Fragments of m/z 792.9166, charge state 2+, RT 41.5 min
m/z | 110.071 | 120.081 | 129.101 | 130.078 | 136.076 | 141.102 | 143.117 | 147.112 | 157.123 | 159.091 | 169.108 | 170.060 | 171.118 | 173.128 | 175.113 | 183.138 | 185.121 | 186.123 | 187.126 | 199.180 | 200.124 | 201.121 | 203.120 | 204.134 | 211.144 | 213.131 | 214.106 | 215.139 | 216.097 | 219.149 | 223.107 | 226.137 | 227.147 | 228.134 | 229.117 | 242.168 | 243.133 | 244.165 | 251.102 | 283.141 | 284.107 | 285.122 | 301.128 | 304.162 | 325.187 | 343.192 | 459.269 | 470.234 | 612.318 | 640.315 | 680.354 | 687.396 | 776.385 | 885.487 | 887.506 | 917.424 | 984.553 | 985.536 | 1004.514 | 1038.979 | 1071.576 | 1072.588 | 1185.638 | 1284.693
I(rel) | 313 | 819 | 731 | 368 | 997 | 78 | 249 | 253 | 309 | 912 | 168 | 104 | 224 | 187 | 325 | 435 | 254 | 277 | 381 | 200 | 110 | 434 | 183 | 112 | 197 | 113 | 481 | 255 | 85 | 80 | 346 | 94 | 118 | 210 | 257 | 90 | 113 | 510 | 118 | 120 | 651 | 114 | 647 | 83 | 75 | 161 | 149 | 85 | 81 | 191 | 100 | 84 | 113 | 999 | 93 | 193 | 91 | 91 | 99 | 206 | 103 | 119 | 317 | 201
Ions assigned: 147.112 (y1); 687.396 (y5); 885.487 (y7); 984.553 (y8); 1071.576 (y9); 1185.638 (y10); 1284.693 (y11); 301.128 (b2); 129.101 (y1-18); 284.107 (b2-17); 640.315 (internal PTFFF); 120.081 (immonium F); 159.091 (immonium W); 1072.588 (y9 isotope)
Peptide: WNVNSVPTFFFVK
Est. probability: 0.99
Molecular formula: C79H109N17O18
Intensity explained: 37%
Precursor neutral mass: 1583.819 Da
Stretches of unproven order: W1-N2, P7-T8, F9-V12

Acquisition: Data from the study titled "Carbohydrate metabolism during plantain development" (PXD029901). The sample material stems from Musa AAB Group. Recorded for this sample: material: fruit pulp; extract: phenol extraction, ammonium acetate precipitation, tryptic digest. Digestion of the proteins employed trypsin. MS instrument: Q Exactive.